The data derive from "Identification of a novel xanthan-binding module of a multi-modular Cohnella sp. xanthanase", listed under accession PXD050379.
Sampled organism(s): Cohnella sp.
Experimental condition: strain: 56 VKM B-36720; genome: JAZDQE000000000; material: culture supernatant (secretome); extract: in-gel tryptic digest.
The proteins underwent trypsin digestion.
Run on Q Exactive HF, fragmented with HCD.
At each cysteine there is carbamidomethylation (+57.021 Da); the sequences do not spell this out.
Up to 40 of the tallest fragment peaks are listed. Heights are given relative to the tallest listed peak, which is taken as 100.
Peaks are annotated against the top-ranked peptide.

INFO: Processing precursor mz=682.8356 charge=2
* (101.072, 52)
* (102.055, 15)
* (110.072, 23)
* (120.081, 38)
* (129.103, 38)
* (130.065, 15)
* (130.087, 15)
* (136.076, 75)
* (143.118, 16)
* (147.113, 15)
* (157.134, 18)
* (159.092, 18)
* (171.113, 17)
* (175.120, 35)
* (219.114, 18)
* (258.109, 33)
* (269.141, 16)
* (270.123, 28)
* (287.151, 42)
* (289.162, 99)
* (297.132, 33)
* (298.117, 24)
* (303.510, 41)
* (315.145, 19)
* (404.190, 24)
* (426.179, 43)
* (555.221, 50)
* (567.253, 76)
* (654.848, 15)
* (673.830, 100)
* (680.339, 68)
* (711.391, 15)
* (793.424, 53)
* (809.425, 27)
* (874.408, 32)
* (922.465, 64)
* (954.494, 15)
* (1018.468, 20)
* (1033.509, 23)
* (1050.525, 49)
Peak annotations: 175.12 y1, 289.16 y2, 404.19 y3, 567.25 y4, 680.34 y5, 793.42 y6, 922.47 y7, 1050.53 y8, 315.15 b2, 297.13 b2-H2O, 298.12 b2-NH3, 426.18 b3-NH3, 555.22 b4-NH3, 101.07 a1, 287.15 a2, 673.83 prec-H2O²⁺, 258.11 internal QE, 102.06 imm(E), 136.08 imm(Y), 159.09 imm(W)
ID: QWQELIYDNR
Certainty: confident
PTMs: none; Theoretical neutral mass: 1363.6521 Da; Mass error: +3.4 ppm; Intensity explained: 68%; Protein: Acetolactate synthase (ilvB, A0ABT6TK06); Location: 495-504; Neutral mass: 1363.657 Da; Residues whose order the peaks leave open: Q1-W2